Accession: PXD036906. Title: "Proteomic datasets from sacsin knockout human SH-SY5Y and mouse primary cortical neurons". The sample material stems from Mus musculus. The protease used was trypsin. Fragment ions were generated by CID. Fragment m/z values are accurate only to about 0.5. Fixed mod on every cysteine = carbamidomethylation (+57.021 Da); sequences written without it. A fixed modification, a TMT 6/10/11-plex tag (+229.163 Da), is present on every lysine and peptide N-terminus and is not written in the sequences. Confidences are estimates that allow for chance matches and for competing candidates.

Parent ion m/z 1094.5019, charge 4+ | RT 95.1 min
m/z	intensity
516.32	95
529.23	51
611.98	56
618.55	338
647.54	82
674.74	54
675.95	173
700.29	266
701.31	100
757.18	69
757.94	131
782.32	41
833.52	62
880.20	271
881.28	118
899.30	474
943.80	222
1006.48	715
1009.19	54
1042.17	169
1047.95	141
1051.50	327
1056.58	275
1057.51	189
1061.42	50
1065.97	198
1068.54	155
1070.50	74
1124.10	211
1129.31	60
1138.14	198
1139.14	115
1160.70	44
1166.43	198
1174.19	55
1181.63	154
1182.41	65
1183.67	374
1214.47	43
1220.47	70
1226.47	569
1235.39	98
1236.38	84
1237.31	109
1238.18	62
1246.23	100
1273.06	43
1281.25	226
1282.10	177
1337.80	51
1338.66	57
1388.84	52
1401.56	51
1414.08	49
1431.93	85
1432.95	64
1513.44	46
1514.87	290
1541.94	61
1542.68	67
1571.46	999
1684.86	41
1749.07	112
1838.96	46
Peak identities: 618.55 (y10++); 1051.50 (b19++); 1056.58 (y18++); 880.20 (y7+); 700.29 (b5+); 1281.25 (y22++ or y35-H2O+++); 1138.14 (y19++ or y9+); 675.95 (b12++); 1042.17 (b19-H2O++); 1181.63 (y20++); 881.28 (y7+ M+1); 701.31 (b5+ M+1); 1235.39 (y10+); 516.32 (b3+); 1431.93 (y25++); 1236.38 (y10+ M+1); 1541.94 (y27++); 1174.19 (b21-H2O++); 674.74 (y11++); 1337.80 (y23++); 529.23 (y4+)
Peptide call: ASQPSPPAQEAGYSTLAQSYTPDHPSELPEEPSS(+79.97)PQER, probability 75%; or ASQPSPPAQEAGYSTLAQSYTPDHPSELPEEPS(+79.97)SPQER, probability 15%
The fragments leave the site open.
Observed mass: 4373.978 Da